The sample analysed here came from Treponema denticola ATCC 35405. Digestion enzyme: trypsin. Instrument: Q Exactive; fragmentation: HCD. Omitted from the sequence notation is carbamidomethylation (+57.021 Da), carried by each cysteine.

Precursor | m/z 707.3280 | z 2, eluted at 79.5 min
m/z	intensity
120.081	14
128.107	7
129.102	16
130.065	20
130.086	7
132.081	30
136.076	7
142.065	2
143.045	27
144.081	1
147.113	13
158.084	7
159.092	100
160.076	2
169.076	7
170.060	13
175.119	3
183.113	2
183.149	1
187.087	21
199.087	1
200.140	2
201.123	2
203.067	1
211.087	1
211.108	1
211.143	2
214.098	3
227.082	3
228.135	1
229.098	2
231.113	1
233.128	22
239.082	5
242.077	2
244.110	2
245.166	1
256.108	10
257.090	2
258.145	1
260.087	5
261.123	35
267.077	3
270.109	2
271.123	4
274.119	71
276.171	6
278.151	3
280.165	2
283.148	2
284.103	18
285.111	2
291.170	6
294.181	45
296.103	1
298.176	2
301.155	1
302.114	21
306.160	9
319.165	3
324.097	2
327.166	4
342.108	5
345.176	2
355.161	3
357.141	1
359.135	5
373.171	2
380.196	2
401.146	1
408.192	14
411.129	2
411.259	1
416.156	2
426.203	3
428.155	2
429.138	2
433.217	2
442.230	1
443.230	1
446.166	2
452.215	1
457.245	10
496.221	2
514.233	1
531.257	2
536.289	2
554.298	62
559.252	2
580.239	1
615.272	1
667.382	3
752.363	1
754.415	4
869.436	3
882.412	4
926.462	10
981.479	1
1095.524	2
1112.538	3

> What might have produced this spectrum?
DWWGDSLPYFK 0.95

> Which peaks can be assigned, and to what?
* 120.081 = imm. F
* 129.102 = y1-H2O
* 130.086 = y1-NH3
* 136.076 = imm. Y
* 147.113 = y1
* 159.092 = imm. W
* 183.113 = internal-SL-H2O
* 183.149 = internal-LP-CO
* 201.123 = internal-SL
* 203.067 = internal-DS
* 211.143 = internal-LP
* 233.128 = internal-PY-CO
* 242.077 = internal-GDS-H2O
* 244.110 = internal-WG
* 260.087 = internal-GDS
* 261.123 = internal-PY
* 274.119 = a2
* 276.171 = y2-H2O
* 280.165 = internal-SLP-H2O
* 284.103 = b2-H2O
* 294.181 = y2
* 298.176 = internal-SLP
* 302.114 = b2
* 359.135 = internal-WGD
* 373.171 = internal-GDSL
* 408.192 = internal-PYF
* 446.166 = internal-WGDS
* 457.245 = y3
* 536.289 = y4-H2O
* 554.298 = y4
* 667.382 = y5
* 754.415 = y6
* 869.436 = y7
* 926.462 = y8
* 1095.524 = y9-NH3
* 1112.538 = y9

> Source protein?
Oligopeptide/dipeptide ABC transporter, periplasmic peptide-binding protein, putative (TDE_0985, Q73P15), residues 277 to 287.

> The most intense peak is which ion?
That peak, m/z 159.092, is imm. W: the immonium ion of tryptophan.